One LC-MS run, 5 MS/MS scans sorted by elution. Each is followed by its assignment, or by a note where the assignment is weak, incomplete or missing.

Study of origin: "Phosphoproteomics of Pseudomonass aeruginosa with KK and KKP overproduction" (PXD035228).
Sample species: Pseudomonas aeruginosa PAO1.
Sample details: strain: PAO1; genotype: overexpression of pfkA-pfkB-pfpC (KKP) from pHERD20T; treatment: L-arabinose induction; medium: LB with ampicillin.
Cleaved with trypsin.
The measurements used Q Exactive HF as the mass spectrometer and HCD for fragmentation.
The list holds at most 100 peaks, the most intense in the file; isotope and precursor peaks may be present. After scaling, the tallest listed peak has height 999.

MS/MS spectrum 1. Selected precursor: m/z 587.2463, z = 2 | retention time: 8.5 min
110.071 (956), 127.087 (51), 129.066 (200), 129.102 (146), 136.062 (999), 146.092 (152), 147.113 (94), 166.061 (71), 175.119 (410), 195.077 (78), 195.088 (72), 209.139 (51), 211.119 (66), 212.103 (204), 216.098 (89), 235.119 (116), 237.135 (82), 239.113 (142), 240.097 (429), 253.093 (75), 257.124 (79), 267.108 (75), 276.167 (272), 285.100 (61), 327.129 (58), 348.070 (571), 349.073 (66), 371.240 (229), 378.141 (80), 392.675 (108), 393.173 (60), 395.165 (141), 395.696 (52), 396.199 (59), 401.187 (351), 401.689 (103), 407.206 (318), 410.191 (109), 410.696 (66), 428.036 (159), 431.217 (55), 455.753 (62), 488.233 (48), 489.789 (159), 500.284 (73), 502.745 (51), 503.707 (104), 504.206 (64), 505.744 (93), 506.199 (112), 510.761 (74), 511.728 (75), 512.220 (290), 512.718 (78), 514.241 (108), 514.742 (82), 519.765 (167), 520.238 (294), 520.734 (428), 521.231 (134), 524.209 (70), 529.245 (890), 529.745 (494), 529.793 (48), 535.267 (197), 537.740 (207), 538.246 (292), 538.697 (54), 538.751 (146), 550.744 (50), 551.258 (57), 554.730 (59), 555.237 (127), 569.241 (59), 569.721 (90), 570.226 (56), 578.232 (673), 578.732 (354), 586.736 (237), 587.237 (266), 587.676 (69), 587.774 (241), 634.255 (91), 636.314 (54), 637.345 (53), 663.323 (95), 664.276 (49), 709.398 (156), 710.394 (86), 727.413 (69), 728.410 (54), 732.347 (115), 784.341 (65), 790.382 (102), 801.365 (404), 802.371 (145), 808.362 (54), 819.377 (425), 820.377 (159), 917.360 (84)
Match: QQSS(+79.97)QQMTR
Confidence: 0.90
Not ruled out: none
Calculated mass: 1172.4645 Da
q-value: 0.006
Protein: RNA polymerase-binding transcription factor DksA (dksA, G3XD14)
Location: 7-15
Residues whose order the peaks leave open: S3-S4
Fragment ions:
y1	175.119
b2-H2O	239.113
b2-NH3	240.097
b2	257.124
y2	276.167
b3-NH3	327.129
y3	407.206
y7-H3PO4(2+)	410.191
y7-H3PO4(2+) iso1	410.696
y4	535.267
precursor-H3PO4(2+)	538.246
precursor-H3PO4(2+) iso1	538.751
precursor-H2O(2+)	578.232
precursor-H2O(2+) iso1	578.732
precursor(2+)	587.237
y5	663.323
y6-H3PO4	732.347
y7-H3PO4	819.377
y7-H3PO4 iso1	820.377
y7	917.360

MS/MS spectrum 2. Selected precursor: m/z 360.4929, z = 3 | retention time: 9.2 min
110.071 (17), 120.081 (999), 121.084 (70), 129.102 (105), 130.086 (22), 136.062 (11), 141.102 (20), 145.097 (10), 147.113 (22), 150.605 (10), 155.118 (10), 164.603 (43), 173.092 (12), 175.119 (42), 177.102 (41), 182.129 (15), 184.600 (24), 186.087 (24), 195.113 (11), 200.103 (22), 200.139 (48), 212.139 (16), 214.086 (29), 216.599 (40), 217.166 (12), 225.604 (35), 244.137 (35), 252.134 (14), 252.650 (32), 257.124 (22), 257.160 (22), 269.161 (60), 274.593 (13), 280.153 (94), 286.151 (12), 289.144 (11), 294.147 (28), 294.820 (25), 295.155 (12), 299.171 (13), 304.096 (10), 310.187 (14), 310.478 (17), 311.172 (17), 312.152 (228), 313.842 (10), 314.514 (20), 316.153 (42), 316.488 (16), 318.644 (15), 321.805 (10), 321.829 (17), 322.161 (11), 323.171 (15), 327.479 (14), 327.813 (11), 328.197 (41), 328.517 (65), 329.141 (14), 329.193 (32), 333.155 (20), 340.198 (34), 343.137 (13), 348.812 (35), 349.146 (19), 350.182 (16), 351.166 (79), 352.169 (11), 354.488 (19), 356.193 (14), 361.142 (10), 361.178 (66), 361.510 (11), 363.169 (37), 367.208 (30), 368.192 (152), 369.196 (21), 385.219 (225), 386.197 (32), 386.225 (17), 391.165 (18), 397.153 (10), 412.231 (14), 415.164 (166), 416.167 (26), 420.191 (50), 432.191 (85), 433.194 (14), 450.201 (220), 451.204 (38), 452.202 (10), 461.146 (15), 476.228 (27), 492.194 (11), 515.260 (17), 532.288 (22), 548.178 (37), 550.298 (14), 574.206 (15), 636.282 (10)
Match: KAQGFSS(+79.97)M(+15.99)K
Confidence: 0.90
Not ruled out: KAQGFS(+79.97)SM(+15.99)K (prob. 0.05)
Calculated mass: 1078.4518 Da
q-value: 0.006
Protein: Outer membrane protein OprG (oprG, Q9HWW1)
Location: 156-164
Residues whose order the peaks leave open: K1-A2
Fragment ions (first sequence):
F immonium	120.081
F immonium iso1	121.084
y1-H2O	129.102
y1-NH3	130.086
y1	147.113
b3(2+)	164.603
b2-H2O	182.129
b4-NH3(2+)	184.600
internal QG	186.087
internal AQ	200.103
b2	200.139
y4-H3PO4(2+)	225.604
internal AQG	257.124
y4(2+)	274.593
y2	294.147
b3-H2O	310.187
b3-NH3	311.172
b3	328.197
internal QGF	333.155
precursor-H2O(3+)	354.488
y3-H3PO4	363.169
b4-H2O	367.208
b4-NH3	368.192
b4-NH3 iso1	369.196
b4	385.219
b4 iso1	386.225
internal QGFS	420.191
y4-H3PO4	450.201
y4-H3PO4 iso1	451.204
y3	461.146
b5-NH3	515.260
b5	532.288
y4	548.178

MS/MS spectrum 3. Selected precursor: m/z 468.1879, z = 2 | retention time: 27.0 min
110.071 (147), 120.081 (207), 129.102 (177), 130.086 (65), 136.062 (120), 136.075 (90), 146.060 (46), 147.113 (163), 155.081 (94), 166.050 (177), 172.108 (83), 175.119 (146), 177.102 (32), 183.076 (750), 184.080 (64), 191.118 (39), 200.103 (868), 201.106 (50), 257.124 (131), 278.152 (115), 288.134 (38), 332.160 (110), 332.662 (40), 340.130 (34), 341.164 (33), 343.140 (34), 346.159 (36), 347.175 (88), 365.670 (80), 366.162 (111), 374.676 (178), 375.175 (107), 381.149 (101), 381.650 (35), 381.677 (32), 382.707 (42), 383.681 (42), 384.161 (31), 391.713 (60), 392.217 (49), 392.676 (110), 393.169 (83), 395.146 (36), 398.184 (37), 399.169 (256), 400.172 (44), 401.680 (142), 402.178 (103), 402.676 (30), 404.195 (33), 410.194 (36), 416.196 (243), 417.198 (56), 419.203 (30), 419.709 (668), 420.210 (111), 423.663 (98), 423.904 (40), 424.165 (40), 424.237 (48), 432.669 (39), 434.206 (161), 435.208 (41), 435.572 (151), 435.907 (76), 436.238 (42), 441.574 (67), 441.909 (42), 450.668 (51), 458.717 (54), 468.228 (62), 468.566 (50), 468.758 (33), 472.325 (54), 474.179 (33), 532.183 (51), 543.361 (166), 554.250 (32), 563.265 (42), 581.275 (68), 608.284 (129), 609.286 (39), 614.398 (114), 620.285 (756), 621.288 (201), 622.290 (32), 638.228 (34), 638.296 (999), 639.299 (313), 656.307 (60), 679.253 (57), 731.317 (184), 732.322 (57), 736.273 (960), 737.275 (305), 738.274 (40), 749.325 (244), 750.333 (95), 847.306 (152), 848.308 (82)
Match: AQGFSS(+79.97)MK
Confidence: 0.80
Not ruled out: AQGFS(+79.97)SMK (prob. 0.20)
Protein: Outer membrane protein OprG (oprG, Q9HWW1)
Location: 157-164
Fragment ions (first sequence):
F immonium	120.081
y1-H2O	129.102
y1-NH3	130.086
y1	147.113
a2	172.108
b2-NH3	183.076
b2-NH3 iso1	184.080
b2	200.103
b2 iso1	201.106
b3	257.124
y2	278.152
y5(2+)	340.130
y3-H3PO4	347.175
y7-H3PO4(2+)	383.681
b4	404.195
precursor-H3PO4(2+)	419.203
y7-H2O(2+)	423.663
y7-H2O(2+) iso1	424.165
y7(2+)	432.669
y4-H3PO4	434.206
y4-H3PO4 iso1	435.208
y4	532.183
y5-H3PO4	581.275
y6-H3PO4	638.296
y6-H3PO4 iso1	639.299
y5	679.253
y6	736.273
y6 iso1	737.275
y6 iso2	738.274
y7-NH3	847.306
y7-NH3 iso1	848.308

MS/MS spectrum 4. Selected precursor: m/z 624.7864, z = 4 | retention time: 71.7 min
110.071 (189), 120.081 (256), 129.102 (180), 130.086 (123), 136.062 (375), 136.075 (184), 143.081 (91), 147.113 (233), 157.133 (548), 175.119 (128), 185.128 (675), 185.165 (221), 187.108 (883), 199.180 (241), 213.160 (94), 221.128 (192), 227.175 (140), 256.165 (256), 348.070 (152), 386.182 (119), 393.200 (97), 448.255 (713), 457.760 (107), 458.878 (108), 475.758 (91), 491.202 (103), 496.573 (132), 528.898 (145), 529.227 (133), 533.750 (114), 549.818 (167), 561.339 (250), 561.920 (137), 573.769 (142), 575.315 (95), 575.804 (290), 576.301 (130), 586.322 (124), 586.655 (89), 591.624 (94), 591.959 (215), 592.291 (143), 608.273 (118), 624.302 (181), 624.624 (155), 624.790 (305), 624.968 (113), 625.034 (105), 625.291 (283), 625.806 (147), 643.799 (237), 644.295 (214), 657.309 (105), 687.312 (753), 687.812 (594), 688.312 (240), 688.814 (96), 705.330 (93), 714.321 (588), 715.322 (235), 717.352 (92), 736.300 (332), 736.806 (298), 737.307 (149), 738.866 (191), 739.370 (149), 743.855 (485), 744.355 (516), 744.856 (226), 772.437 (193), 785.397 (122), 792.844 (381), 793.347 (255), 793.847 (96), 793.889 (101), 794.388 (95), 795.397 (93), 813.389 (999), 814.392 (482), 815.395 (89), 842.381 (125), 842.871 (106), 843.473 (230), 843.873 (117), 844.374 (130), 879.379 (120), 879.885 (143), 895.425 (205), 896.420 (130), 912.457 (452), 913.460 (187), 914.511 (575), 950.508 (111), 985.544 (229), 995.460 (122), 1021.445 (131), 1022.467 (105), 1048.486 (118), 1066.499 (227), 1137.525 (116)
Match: TFHAEAGVVISAS(+79.97)HNPHDDNGIK
Confidence: 0.95
Not ruled out: none
Calculated mass: 2495.1231 Da
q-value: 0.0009
Protein: Phosphoglucosamine mutase (glmM, Q9HV50)
Location: 89-111
Residues whose order the peaks leave open: T1-H3, A4-G7, S11-S13, H14-N15, P16-I22
Fragment ions:
H immonium	110.071
F immonium	120.081
y1-H2O	129.102
y1-NH3	130.086
y1	147.113
a2	221.128
internal GVV	256.165
b3	386.182
y13(3+)	491.202
y14(3+)	528.898
y14(3+) iso1	529.227
y15(3+)	561.920
y10(2+)	573.769
y11-H3PO4(2+)	608.273
precursor(4+)	624.790
y12-H3PO4(2+)	643.799
y12-H3PO4(2+) iso1	644.295
y13-H3PO4(2+)	687.312
y13-H3PO4(2+) iso1	687.812
y13-H3PO4(2+) iso2	688.312
y13-H3PO4(2+) iso3	688.814
b7	714.321
b7 iso1	715.322
y13(2+)	736.300
y13(2+) iso1	736.806
y13(2+) iso2	737.307
y14-H3PO4(2+)	743.855
y14-H3PO4(2+) iso1	744.355
y14-H3PO4(2+) iso2	744.856
a8	785.397
y14(2+)	792.844
y14(2+) iso1	793.347
y14(2+) iso2	793.847
b8	813.389
b8 iso1	814.392
b8 iso2	815.395
y15(2+)	842.381
y8	895.425
b9	912.457
b9 iso1	913.460

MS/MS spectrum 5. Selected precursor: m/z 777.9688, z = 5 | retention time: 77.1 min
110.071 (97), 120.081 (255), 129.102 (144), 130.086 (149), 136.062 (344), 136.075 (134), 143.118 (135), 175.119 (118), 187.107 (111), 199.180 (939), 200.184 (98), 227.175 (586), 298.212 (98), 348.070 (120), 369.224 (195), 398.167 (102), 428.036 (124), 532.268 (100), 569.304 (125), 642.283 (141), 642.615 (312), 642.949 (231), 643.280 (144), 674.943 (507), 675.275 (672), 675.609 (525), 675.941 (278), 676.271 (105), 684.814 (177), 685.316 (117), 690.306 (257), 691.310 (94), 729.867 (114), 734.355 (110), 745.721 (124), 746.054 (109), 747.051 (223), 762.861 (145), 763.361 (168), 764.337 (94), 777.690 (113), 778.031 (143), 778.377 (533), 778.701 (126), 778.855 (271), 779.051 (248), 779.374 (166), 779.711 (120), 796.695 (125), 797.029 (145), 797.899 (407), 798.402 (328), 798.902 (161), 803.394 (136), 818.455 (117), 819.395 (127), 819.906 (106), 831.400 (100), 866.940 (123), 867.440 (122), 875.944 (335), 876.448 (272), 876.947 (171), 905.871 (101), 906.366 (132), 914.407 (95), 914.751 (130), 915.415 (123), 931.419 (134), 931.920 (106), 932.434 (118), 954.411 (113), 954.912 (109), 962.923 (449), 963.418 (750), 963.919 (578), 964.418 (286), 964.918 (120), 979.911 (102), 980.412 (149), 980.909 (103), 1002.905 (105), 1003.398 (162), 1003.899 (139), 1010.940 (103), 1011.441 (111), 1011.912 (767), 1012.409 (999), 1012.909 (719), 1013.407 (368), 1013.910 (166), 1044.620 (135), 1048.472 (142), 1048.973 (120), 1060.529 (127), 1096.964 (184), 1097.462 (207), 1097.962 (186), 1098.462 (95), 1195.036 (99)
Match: LLATQPHGLISGSGM(+15.99)DVGLPDGQMGNS(+79.97)EVGHM(+15.99)NLGAGR
Confidence: 0.90
Not ruled out: none
Calculated mass: 3884.7645 Da
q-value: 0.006
Protein: 2,3-bisphosphoglycerate-independent phosphoglycerate mutase (gpmI, Q9HU53)
Location: 38-75
Residues whose order the peaks leave open: T4-G8, S11-D16, P20-D21, G22-H31, M32-G37
Fragment ions:
H immonium	110.071
y1	175.119
a2	199.180
a2 iso1	200.184
b2	227.175
b3	298.212
internal PDGQ	398.167
y19(3+)	674.943
y19(3+) iso1	675.275
y19(3+) iso2	675.609
y19(3+) iso3	675.941
y7	734.355
y15-H3PO4(2+)	764.337
b16(2+)	797.899
b16(2+) iso1	798.402
b16(2+) iso2	798.902
b8	818.455
b18-H2O(2+)	866.940
b18-H2O(2+) iso1	867.440
b18(2+)	875.944
b18(2+) iso1	876.448
b18(2+) iso2	876.947
y17(2+)	905.871
y17(2+) iso1	906.366
y19-H3PO4(2+)	962.923
y19-H3PO4(2+) iso1	963.418
y19-H3PO4(2+) iso2	963.919
y19-H3PO4(2+) iso3	964.418
y19-CH4SO(2+)	979.911
y19-CH4SO(2+) iso1	980.412
y19-CH4SO(2+) iso2	980.909
y19-H2O(2+)	1002.905
y19-NH3(2+)	1003.398
y19-NH3(2+) iso1	1003.899
y19(2+)	1011.912
y19(2+) iso1	1012.409
y19(2+) iso2	1012.909
y19(2+) iso3	1013.407
b10	1044.620
y21(2+)	1096.964
y21(2+) iso1	1097.462
y21(2+) iso2	1097.962
y21(2+) iso3	1098.462